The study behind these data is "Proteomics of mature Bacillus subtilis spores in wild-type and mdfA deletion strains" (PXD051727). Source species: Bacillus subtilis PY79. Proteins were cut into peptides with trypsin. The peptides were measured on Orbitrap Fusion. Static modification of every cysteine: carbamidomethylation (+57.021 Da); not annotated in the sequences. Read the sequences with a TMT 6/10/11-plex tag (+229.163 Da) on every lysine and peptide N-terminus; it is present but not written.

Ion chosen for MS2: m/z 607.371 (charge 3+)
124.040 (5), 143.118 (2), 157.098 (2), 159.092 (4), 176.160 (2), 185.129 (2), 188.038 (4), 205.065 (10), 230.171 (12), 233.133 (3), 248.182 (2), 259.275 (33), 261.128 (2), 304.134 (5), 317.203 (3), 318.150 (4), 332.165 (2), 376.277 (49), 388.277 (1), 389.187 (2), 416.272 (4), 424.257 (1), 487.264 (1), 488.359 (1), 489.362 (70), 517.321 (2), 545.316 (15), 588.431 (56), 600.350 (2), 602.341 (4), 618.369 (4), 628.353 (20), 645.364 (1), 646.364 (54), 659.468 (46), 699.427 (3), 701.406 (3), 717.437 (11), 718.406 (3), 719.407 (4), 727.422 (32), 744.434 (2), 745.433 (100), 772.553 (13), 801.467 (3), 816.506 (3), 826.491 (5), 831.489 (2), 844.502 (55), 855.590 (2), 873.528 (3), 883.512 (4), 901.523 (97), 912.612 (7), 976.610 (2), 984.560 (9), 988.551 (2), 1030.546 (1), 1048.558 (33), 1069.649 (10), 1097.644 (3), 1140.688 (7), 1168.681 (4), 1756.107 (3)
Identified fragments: 745.433 -> b5, 901.523 -> b7, 489.362 -> y2, 588.431 -> y3, 844.502 -> b6, 646.364 -> b4, 376.277 -> y1, 659.468 -> y4, 1048.558 -> b8, 727.422 -> b5-H2O, 628.353 -> b4-H2O, 545.316 -> b3, 772.553 -> y5, 230.171 -> intact tag, 717.437 -> a5, 205.065 -> GM[+15.9949] internal, 984.560 -> b8-CH4SO, 912.612 -> y7-CH4SO, 304.134 -> VGM[+15.9949] internal, 826.491 -> b6-H2O, 318.150 -> GM[+15.9949]L internal, 416.272 -> b2, 883.512 -> b7-H2O, 618.369 -> a4, 1168.681 -> b10-CH4SO, 816.506 -> a6, 233.133 -> M[+15.9949]L-CO internal, 1097.644 -> b9-CH4SO, 873.528 -> a7, 317.203 -> b1, 261.128 -> M[+15.9949]L internal, 185.129 -> LA internal, 332.165 -> M[+15.9949]LA internal, 855.590 -> y6-CH4SO, 157.098 -> VG internal, 389.187 -> GM[+15.9949]LA internal, 517.321 -> a3, 976.610 -> y7, 1030.546 -> b8-H2O, 388.277 -> a2
First choice: SVETVVGM[+15.9949]LAVLK
Reliability: 99%
Elemental formula: C76[13C]8H148N16[15N]2O23S; Monoisotopic mass: 1819.0895 Da; Intensity explained: 88%; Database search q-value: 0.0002; Protein match: Surfactin synthase subunit 2 (srfAB, Q04747); Residues the ladder does not order: none